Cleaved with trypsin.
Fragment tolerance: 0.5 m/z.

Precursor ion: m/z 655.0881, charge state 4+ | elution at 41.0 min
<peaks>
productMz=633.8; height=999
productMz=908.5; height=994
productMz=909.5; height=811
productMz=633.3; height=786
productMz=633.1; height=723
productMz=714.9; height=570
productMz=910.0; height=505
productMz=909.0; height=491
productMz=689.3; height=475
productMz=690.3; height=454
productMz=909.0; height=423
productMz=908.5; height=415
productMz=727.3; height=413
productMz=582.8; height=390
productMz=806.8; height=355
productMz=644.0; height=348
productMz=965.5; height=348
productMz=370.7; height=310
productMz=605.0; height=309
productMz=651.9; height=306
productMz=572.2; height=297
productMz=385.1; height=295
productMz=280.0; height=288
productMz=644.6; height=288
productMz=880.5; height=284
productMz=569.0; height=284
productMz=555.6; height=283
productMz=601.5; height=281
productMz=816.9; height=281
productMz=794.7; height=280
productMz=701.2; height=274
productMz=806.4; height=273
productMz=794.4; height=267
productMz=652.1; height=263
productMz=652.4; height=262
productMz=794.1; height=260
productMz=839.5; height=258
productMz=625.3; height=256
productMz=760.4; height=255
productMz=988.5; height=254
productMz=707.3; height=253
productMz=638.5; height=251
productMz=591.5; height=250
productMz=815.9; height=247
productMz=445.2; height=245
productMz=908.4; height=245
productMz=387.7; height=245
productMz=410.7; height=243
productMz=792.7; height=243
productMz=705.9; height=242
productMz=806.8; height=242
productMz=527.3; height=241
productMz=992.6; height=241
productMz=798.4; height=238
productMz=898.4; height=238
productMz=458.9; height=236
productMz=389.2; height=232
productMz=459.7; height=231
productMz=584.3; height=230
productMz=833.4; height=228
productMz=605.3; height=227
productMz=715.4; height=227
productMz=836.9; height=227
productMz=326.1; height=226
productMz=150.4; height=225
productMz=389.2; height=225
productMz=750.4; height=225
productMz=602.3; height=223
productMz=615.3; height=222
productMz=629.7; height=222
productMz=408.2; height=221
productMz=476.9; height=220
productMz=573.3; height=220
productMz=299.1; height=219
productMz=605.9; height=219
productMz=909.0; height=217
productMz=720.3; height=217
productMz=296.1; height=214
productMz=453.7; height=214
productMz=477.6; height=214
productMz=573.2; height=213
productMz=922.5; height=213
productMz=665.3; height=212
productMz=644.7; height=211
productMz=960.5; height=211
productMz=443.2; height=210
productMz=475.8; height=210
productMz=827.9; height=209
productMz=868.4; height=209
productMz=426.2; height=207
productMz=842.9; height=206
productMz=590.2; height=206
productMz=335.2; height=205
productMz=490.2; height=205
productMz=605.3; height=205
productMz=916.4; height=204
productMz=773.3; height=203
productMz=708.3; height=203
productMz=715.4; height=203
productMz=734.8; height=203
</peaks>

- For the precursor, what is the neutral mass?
  2616.323 Da, the result of (m/z minus 1.00728) times 4.

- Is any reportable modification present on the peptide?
  Yes, oxidation on M5.

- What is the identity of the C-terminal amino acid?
  K = lysine.

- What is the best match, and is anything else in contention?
  TVNQM(ox)VIGGAMAYTFLKAQGKSTGK, 99%

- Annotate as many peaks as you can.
  633.8 -> y12^2, 908.5 -> y18^2, 714.9 -> y13^2, 689.3 -> b6, 727.3 -> b14^2, 582.8 -> y11^2, 806.8 -> y23^3, 644.0 -> y19^3, 965.5 -> y19^2, 815.9 -> y15^2, 898.4 -> b9-H2O, 750.4 -> y14^2, 443.2 -> b4, 590.2 -> b5, 916.4 -> b9

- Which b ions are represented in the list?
  b4, b5, b6, b9 and b14.

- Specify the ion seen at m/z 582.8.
  You are looking at y11^2 at m/z 582.8, which corresponds to the last 11 residues (FLKAQGKSTGK), charge 2+.

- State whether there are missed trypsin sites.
  Count: 2. Location: after K17 and K21.

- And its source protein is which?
  Phosphoglycerate kinase (PGKS, Q66PT2), residues 221 to 245.